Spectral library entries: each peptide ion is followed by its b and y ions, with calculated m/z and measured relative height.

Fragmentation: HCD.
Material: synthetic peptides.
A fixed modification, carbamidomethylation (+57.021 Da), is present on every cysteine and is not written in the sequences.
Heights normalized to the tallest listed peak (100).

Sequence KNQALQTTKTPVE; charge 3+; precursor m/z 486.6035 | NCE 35
- 148.06: 100 (y1+)
- 186.11: 1 (b3++)
- 221.62: 2 (b4++)
- 243.15: 7 (b2+)
- 247.13: 5 (y2+)
- 278.17: 3 (b5++)
- 342.20: 1 (b6++)
- 344.18: 23 (y3+)
- 371.20: 14 (b3+)
- 388.21: 2 (y7++)
- 392.72: 1 (b7++)
- 442.24: 46 (b4+)
- 443.24: 14 (b8++)
- 445.23: 10 (y4+)
- 508.78: 1 (y9++)
- 555.32: 26 (b5+)
- 557.81: 18 (b10++)
- 573.32: 6 (y5+)
- 606.34: 3 (b11++)
- 674.37: 6 (y6+)
- 683.38: 5 (b6+)
- 775.42: 8 (y7+)
- 784.43: 2 (b7+)
- 885.48: 4 (b8+)
- 1013.57: 1 (b9+)
- 1114.62: 1 (b10+)

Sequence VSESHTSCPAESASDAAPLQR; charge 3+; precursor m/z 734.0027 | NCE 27
- 175.12: 7 (y1+)
- 187.11: 18 (b2+)
- 257.16: 13 (y4++)
- 292.68: 2 (y5++)
- 303.18: 2 (y2+)
- 416.26: 2 (y3+)
- 429.23: 2 (y8++)
- 444.68: 4 (b8++)
- 493.21: 4 (b9++)
- 513.31: 100 (y4+)
- 528.72: 9 (b10++)
- 584.35: 53 (y5+)
- 593.25: 16 (b11++)
- 655.39: 41 (y6+)
- 656.83: 10 (y13++)
- 672.28: 6 (b13++)
- 715.80: 6 (b14++)
- 770.42: 44 (y7+)
- 773.31: 10 (b15++)
- 808.83: 9 (b16++)
- 857.45: 68 (y8+)
- 888.35: 22 (b8+)
- 928.48: 19 (y9+)
- 1007.45: 9 (y19++)
- 1015.52: 19 (y10+)
- 1056.44: 13 (b10+)
- 1144.56: 6 (y11+)
- 1185.48: 15 (b11+)
- 1272.52: 3 (b12+)
- 1312.65: 4 (y13+)
- 1343.55: 5 (b13+)

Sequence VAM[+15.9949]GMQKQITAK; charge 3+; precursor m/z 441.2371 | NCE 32
- 147.11: 60 (y1+)
- 171.11: 47 (b2+)
- 218.15: 46 (y2+)
- 319.20: 48 (y3+)
- 432.28: 24 (y4+)
- 474.27: 13 (y8++)
- 502.78: 59 (y9++)
- 560.34: 34 (y5+)
- 576.30: 62 (y10++)
- 611.82: 100 (y11++)
- 688.44: 32 (y6+)
- 816.49: 23 (y7+)
- 947.53: 6 (y8+)
- 1004.56: 44 (y9+)

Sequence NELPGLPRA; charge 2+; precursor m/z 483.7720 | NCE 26
- 244.09: 38 (b2+)
- 305.69: 14 (y6++)
- 343.21: 3 (y3+)
- 357.18: 25 (b3+)
- 362.23: 5 (y7++)
- 454.23: 1 (b4+)
- 456.29: 1 (y4+)
- 513.31: 4 (y5+)
- 610.37: 100 (y6+)
- 624.34: 1 (b6+)
- 723.45: 12 (y7+)
- 852.49: 1 (y8+)

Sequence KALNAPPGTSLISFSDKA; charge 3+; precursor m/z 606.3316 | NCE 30
- 200.14: 3 (b2+)
- 218.15: 12 (y2+)
- 298.18: 6 (b6++)
- 313.22: 2 (b3+)
- 333.18: 8 (y3+)
- 384.20: 5 (y7++)
- 420.21: 18 (y4+)
- 425.74: 4 (b9++)
- 427.27: 2 (b4+)
- 469.26: 7 (b10++)
- 498.30: 35 (b5+)
- 525.80: 5 (b11++)
- 567.28: 29 (y5+)
- 582.34: 2 (b12++)
- 595.36: 13 (b6+)
- 625.86: 2 (b13++)
- 654.31: 100 (y6+)
- 660.35: 9 (y13++)
- 749.43: 16 (b8+)
- 767.39: 66 (y7+)
- 850.48: 11 (b9+)
- 880.48: 12 (y8+)
- 937.51: 30 (b10+)
- 967.51: 9 (y9+)
- 1050.59: 26 (b11+)
- 1068.56: 2 (y10+)
- 1125.58: 3 (y11+)
- 1222.63: 2 (y12+)

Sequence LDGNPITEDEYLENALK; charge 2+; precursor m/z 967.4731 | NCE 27
- 229.12: 21 (b2+)
- 260.20: 7 (y2+)
- 286.14: 9 (b3+)
- 331.23: 6 (y3+)
- 400.18: 52 (b4+)
- 445.28: 18 (y4+)
- 497.24: 12 (b5+)
- 574.32: 18 (y5+)
- 610.32: 16 (b6+)
- 612.29: 1 (y10++)
- 662.82: 1 (y11++)
- 687.40: 14 (y6+)
- 711.37: 5 (b7+)
- 767.89: 100 (y13++)
- 824.91: 4 (y14++)
- 840.41: 5 (b8+)
- 850.47: 14 (y7+)
- 853.42: 3 (y15++)
- 910.93: 1 (y16++)
- 955.44: 3 (b9+)
- 979.51: 15 (y8+)
- 1084.48: 3 (b10+)
- 1094.54: 35 (y9+)
- 1223.58: 41 (y10+)
- 1247.54: 3 (b11+)
- 1324.63: 97 (y11+)
- 1360.63: 1 (b12+)
- 1437.71: 17 (y12+)
- 1489.67: 1 (b13+)
- 1534.76: 81 (y13+)
- 1603.71: 1 (b14+)
- 1648.81: 1 (y14+)
- 1674.75: 1 (b15+)
- 1705.83: 1 (y15+)
- 1820.85: 1 (y16+)

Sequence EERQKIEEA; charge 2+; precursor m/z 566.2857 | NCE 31
- 259.09: 40 (b2+)
- 392.72: 57 (b6++)
- 457.24: 100 (b7++)
- 521.76: 70 (b8++)
- 671.35: 93 (b5+)
- 784.43: 65 (b6+)
- 913.47: 71 (b7+)

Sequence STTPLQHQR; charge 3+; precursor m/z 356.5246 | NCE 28
- 175.12: 92 (y1+)
- 189.09: 16 (b2+)
- 220.62: 7 (y3++)
- 303.18: 18 (y2+)
- 341.19: 15 (y5++)
- 389.72: 100 (y6++)
- 440.24: 64 (y3+)
- 440.24: 64 (y7++)
- 568.30: 50 (y4+)
- 681.38: 32 (y5+)
- 778.43: 14 (y6+)

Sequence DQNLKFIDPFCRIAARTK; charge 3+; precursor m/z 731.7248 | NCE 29
- 147.11: 7 (y1+)
- 244.09: 14 (b2+)
- 358.14: 13 (b3+)
- 471.22: 6 (b4+)
- 610.34: 100 (y10++)
- 667.85: 4 (y11++)
- 724.40: 7 (y12++)
- 746.38: 3 (b6+)
- 797.93: 23 (y13++)
- 859.47: 2 (b7+)
- 861.98: 15 (y14++)
- 918.52: 5 (y15++)
- 974.49: 14 (b8+)

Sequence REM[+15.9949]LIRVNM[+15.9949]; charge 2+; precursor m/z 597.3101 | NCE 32
- 166.05: 62 (y1+)
- 280.10: 24 (y2+)
- 286.15: 28 (b2+)
- 330.18: 12 (b5++)
- 379.16: 12 (y3+)
- 408.23: 36 (b6++)
- 433.19: 10 (b3+)
- 457.77: 9 (b7++)
- 514.79: 100 (b8++)
- 519.26: 23 (y8++)
- 546.27: 27 (b4+)
- 648.35: 9 (y5+)
- 659.35: 44 (b5+)
- 761.43: 11 (y6+)
- 1037.51: 14 (y8+)

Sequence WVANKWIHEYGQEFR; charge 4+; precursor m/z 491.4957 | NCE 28
- 175.12: 43 (y1+)
- 226.12: 8 (y3++)
- 286.15: 4 (b2+)
- 322.19: 100 (y2+)
- 451.23: 92 (y3+)
- 533.24: 37 (y8++)
- 536.26: 8 (y12+++)
- 559.94: 51 (y13+++)
- 579.29: 22 (y4+)
- 582.80: 9 (b9++)
- 589.78: 17 (y9++)
- 592.97: 60 (y14+++)
- 599.33: 25 (b5+)
- 636.31: 56 (y5+)
- 682.82: 30 (y10++)
- 692.84: 21 (b11++)
- 746.87: 8 (y11++)
- 799.37: 24 (y6+)
- 803.89: 7 (y12++)
- 839.41: 19 (y13++)
- 928.42: 19 (y7+)

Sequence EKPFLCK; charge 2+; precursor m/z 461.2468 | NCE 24
- 147.11: 2 (y1+)
- 258.14: 1 (b2+)
- 307.14: 8 (y2+)
- 332.68: 11 (y5++)
- 355.20: 1 (b3+)
- 396.73: 6 (y6++)
- 420.23: 5 (y3+)
- 502.27: 1 (b4+)
- 567.30: 5 (y4+)
- 615.35: 1 (b5+)
- 664.35: 100 (y5+)
- 775.38: 1 (b6+)

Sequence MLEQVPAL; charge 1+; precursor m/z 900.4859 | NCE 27
- 203.14: 1 (y2+)
- 245.13: 25 (b2+)
- 300.19: 67 (y3+)
- 374.17: 29 (b3+)
- 399.26: 14 (y4+)
- 502.23: 100 (b4+)
- 527.32: 1 (y5+)
- 601.30: 93 (b5+)
- 698.35: 3 (b6+)
- 769.39: 3 (b7+)